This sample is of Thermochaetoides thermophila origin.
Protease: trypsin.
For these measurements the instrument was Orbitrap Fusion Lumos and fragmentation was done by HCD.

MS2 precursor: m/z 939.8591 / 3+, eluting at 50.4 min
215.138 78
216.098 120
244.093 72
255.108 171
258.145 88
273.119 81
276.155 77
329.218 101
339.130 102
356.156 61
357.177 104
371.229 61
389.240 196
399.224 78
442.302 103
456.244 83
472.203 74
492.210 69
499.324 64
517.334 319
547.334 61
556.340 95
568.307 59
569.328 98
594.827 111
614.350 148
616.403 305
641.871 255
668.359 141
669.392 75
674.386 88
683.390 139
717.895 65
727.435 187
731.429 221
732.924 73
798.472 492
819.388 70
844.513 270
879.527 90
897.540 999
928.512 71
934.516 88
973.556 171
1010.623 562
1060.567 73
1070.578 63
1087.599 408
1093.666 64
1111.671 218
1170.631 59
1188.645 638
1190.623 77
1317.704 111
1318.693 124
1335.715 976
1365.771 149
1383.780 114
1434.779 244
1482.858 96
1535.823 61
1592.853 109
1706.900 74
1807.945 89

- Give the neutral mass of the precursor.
  2816.555 Da; that is (m/z − 1.00728) times 3.

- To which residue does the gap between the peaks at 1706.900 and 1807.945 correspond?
  The gap is 101.045, which matches threonine (T), residue mass 101.048.

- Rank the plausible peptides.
  1. KSILGDIAVLTNGTVFTNELDVKLEK (99%)

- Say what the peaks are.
  y2 = 276.155 | y3 = 389.240 | y4 = 517.334 | y5 = 616.403 | y6 = 731.429 | y7 = 844.513 | y8 = 973.556 | y9 = 1087.599 | y10 = 1188.645 | y10++ = 594.827 | y11 = 1335.715 | y11++ = 668.359 | y12 = 1434.779 | y12++ = 717.895 | y13 = 1535.823 | y14 = 1592.853 | y15 = 1706.900 | y16 = 1807.945 | b3 = 329.218 | b4 = 442.302 | b5 = 499.324 | b6 = 614.350 | b7 = 727.435 | b8 = 798.472 | b9 = 897.540 | b10 = 1010.623 | b11 = 1111.671 | b11++ = 556.340 | b13++ = 641.871 | b14 = 1383.780 | b15 = 1482.858 | y2-H2O = 258.145 | y3-H2O = 371.229 | y9-NH3 = 1070.578 | y10-H2O = 1170.631 | y11-H2O = 1317.704 | y11-NH3 = 1318.693 | b9-H2O = 879.527 | b11-H2O = 1093.666 | b11-H2O++ = 547.334 | b14-H2O = 1365.771 | b14-H2O++ = 683.390 | b15-H2O++ = 732.924 | int(LT) = 215.138 | int(TN) = 216.098 | int(NE) = 244.093 | int(TNG-H2O) = 255.108 | int(TNG) = 273.119 | int(NEL) = 357.177 | int(ILGD) = 399.224 | int(NELD) = 472.203 | int(FTNE) = 492.210

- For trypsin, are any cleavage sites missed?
  The number of missed sites is 2: after K1 and K23.

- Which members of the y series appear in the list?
  y2, y3, y4, y5, y6, y7, y8, y9, y10, y11, y12, y13, y14, y15 and y16.

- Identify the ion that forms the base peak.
  The m/z 897.540 peak is b9, meaning the first 9 residues (KSILGDIAV), charge 1+.